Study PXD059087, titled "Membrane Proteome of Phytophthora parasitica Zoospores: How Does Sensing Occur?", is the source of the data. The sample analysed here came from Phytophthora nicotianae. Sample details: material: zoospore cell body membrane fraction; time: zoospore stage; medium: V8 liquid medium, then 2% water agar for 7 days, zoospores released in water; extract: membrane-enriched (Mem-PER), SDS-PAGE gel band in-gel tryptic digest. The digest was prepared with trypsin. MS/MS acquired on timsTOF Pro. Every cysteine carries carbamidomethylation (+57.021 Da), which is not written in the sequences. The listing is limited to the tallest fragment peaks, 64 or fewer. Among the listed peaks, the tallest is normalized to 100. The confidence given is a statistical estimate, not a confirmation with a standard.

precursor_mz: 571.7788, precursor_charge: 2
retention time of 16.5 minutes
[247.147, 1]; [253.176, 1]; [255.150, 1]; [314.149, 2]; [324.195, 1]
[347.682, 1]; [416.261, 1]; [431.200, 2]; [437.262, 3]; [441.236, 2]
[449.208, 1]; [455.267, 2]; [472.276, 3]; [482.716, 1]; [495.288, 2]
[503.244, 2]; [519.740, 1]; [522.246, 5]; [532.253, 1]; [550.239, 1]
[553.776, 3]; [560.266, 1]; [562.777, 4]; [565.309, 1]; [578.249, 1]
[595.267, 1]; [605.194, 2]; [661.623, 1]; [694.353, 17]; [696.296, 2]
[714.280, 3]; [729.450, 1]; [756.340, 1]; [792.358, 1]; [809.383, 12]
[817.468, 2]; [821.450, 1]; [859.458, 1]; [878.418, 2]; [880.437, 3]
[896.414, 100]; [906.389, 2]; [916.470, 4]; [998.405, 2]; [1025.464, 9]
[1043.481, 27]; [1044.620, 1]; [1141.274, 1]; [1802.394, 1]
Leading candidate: VFSDEQYVR 99%
Modified residues: none | Calculated mass: 1141.5404 Da | Explained intensity: 76% | Cleavages seen: 5 of 8 | Measured neutral mass: 1141.543 Da | Order not shown by the fragments: Q6-R9
Matched peaks:
ion	m/z
y4	565.309
y5	694.353
y5++	347.682
y6	809.383
y7	896.414
y8	1043.481
y8++	522.246
b2	247.147
b4	449.208
b5	578.249
y6-NH3	792.358
y7-H2O	878.418
y8-H2O	1025.464
b4-H2O	431.200
p-H2O++	562.777